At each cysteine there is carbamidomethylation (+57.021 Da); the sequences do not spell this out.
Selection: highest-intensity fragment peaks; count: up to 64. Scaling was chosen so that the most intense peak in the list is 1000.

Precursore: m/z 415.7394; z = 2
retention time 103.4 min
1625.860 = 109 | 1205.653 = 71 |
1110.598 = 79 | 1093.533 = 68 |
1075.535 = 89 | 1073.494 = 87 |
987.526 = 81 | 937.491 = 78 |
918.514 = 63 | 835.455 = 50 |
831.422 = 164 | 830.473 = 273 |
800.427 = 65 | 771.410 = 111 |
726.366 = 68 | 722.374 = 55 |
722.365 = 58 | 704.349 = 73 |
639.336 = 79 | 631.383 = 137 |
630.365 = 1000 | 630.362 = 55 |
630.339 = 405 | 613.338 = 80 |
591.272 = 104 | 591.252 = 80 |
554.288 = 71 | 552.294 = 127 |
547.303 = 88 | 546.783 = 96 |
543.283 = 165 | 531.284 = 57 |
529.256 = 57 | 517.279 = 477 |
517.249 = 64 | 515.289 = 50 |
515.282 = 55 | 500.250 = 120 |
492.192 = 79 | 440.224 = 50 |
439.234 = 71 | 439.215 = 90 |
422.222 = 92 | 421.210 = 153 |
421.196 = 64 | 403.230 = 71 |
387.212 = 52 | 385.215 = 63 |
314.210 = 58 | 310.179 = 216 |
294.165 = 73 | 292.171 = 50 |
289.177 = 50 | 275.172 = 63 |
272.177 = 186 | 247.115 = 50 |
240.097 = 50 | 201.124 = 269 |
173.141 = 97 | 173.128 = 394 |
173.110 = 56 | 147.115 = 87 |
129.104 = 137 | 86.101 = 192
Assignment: SLLNQQK
Chance of being right: 95%
Modifications: none; Matched intensity: 23%; Cleavages seen: 5 of 6; Precursor neutral mass: 829.464 Da; Order not shown by the fragments: S1-L2
Fragment annotation:
129.104 y1-H2O
147.115 y1
173.128 a2
201.124 b2
275.172 y2
314.210 b3
403.230 y3
500.250 y4-NH3
517.279 y4
613.338 y5-NH3
630.362 y5

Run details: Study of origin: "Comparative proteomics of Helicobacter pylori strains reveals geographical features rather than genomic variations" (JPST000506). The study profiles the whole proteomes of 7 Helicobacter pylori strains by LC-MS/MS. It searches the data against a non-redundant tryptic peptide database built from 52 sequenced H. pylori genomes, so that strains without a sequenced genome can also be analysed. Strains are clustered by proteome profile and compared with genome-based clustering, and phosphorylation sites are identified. The sample: organism: Helicobacter pylori. Proteolysis: trypsin.